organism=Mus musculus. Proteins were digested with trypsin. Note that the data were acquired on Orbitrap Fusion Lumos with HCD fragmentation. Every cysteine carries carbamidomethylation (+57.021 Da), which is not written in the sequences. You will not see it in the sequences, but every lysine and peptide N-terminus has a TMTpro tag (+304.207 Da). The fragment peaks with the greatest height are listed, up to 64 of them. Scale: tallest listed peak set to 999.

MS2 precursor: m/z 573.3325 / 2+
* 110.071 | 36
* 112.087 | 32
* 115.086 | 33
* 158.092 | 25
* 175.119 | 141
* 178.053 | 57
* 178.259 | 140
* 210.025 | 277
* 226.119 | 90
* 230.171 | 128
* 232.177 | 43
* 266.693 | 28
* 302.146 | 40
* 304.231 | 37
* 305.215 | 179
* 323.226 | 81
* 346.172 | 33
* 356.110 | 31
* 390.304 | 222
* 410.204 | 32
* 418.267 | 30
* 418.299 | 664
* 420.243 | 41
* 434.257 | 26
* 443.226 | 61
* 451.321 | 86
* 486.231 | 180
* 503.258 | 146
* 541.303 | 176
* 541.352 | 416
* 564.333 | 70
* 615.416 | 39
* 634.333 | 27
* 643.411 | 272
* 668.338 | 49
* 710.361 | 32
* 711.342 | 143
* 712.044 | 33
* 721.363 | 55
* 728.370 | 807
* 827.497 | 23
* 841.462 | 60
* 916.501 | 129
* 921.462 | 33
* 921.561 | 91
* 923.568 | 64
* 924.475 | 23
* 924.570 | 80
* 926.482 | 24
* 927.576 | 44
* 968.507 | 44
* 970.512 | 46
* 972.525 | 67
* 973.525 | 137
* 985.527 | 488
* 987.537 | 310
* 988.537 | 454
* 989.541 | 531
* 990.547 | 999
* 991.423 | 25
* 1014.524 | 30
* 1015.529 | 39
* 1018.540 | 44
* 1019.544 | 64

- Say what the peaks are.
  175.119 (y1 +R); 503.258 (y5); 728.370 (y7 +PQ); 418.299 (b1 +L); 643.411 (b3 +PQ); 827.497 (b5 +PS); 158.092 (y1-NH3); 302.146 (y3-NH3); 486.231 (y5-NH3); 710.361 (y7-H2O); 711.342 (y7-NH3); 390.304 (a1); 615.416 (a3); 564.333 (precursor-H2O++); 410.204 (internal PQPS); 112.087 (Imm-R-NH3); 305.215 (cleaved tag)

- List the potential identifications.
  1) LPQPSSGR, 98%

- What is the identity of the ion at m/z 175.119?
  The peak at m/z 175.119 is the ion y1, which here means the last residue (R), charge 1+.

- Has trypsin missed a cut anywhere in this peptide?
  No site was missed.

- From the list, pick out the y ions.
  y1, y5 and y7.